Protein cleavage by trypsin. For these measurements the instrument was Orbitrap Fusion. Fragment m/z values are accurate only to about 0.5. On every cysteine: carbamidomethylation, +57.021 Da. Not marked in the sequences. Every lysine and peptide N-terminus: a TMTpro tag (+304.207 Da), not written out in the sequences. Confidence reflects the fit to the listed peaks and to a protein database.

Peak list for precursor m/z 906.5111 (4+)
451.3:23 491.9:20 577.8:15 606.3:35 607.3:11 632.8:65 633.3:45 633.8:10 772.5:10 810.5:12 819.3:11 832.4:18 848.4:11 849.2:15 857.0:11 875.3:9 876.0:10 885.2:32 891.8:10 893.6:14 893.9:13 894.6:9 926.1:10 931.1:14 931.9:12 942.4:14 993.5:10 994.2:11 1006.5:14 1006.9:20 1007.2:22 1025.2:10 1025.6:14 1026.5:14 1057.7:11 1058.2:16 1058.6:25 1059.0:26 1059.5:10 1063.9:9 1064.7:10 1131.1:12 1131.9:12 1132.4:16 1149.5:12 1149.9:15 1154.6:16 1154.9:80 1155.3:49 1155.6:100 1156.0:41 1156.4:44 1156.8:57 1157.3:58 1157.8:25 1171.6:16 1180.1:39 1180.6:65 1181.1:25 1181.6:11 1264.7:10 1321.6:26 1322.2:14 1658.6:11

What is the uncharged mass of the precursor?
3622.015 Da, where the mass equals 4 times (m/z − 1.00728).

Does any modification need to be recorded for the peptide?
No.

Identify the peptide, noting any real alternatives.
EGDILKPEEETTEFLEGDKVK, probability 99%

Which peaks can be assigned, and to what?
mz,ion
451.3,y1
491.9,y3 2+
577.8,y5 2+
606.3,b3
607.3,b3 M+1
632.8,b6 2+
772.5,y8 2+
810.5,b9 2+
832.4,b5
875.3,b10 2+
1006.9,y18 3+
1154.9,y5
1180.6,y15 2+
1264.7,b6
1321.6,b18 2+

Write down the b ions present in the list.
b3, b5, b6, b9, b10 and b18.